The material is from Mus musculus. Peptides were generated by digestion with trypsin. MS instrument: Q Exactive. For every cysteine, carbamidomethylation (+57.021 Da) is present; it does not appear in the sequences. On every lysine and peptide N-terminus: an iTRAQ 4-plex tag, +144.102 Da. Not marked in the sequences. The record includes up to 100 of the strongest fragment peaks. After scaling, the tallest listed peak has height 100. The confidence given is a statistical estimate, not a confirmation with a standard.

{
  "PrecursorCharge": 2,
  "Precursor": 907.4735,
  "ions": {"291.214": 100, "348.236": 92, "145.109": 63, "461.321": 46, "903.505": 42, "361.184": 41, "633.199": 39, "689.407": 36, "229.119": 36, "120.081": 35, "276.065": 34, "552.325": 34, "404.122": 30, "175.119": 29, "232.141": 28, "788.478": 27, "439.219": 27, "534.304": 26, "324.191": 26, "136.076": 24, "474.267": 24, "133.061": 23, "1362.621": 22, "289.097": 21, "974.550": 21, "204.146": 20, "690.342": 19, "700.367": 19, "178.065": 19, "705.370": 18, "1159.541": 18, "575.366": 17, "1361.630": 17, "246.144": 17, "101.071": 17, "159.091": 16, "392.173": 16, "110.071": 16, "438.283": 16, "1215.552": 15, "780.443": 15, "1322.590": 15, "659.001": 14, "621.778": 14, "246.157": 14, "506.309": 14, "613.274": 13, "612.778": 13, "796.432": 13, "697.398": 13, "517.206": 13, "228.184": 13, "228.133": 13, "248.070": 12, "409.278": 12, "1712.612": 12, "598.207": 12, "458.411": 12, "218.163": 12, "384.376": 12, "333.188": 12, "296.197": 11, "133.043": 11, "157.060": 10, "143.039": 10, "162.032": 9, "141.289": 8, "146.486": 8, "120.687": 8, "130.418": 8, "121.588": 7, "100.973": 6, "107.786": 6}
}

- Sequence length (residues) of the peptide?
  The peptide has 14 residues.

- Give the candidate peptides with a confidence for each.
  SELTDSASVLDNFK
Chance of being right: 99%

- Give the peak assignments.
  [(120.081, "imm(F)"), (145.109, "intact tag"), (204.146, "a1"), (232.141, "b1"), (291.214, "y1"), (333.188, "a2"), (361.184, "b2"), (438.283, "y2"), (474.267, "b3"), (552.325, "y3"), (690.342, "b5"), (780.443, "y5")]

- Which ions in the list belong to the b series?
  b1, b2, b3 and b5.

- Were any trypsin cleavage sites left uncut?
  There are none.